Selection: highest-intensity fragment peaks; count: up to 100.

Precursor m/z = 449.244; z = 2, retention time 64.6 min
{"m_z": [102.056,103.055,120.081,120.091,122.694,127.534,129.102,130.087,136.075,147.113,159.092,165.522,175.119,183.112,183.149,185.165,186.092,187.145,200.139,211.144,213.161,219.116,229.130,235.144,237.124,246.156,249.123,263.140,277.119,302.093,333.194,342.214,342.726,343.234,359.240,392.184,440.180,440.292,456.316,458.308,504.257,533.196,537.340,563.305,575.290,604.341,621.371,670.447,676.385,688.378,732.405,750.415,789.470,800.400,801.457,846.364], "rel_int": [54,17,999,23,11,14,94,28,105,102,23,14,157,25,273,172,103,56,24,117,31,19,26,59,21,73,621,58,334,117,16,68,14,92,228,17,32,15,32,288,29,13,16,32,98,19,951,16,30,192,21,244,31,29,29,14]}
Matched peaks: [(175.119, "y1+ +R"), (246.156, "y2+ +A"), (359.240, "y3+ +L"), (458.308, "y4+ +V"), (621.371, "y5+ +Y"), (750.415, "y6+ +E"), (277.119, "b2+ +FE"), (440.180, "b3+ +Y"), (229.130, "y2-NH3+"), (342.214, "y3-NH3+"), (604.341, "y5-NH3+"), (732.405, "y6-H2O+"), (249.123, "a2+"), (185.165, "internal VL-CO"), (213.161, "internal VL"), (235.144, "internal YV-CO"), (263.140, "internal YV"), (392.184, "internal EYV"), (102.056, "E immonium"), (120.081, "F immonium"), (136.075, "Y immonium")]
Suggested sequence: FEYVLAR
Est. probability: 99%
Modifications: none
Chemical formula: C43H64N10O11
Calculated mass: 896.4756 Da
Explained intensity: 72%
Cleavages seen: 6 of 6
Taxon: Liquorilactobacillus hordei
Precursor neutral mass: 896.473 Da

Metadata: Sample conditions: organism: Liquorilactobacillus hordei; strain: TMW 1.1822; material: whole culture cells; treatment: none (single culture); time: 10 hour; medium: water kefir medium. The digest was prepared with trypsin. Mass spectrometer: Q Exactive HF. Fragmentation method: HCD.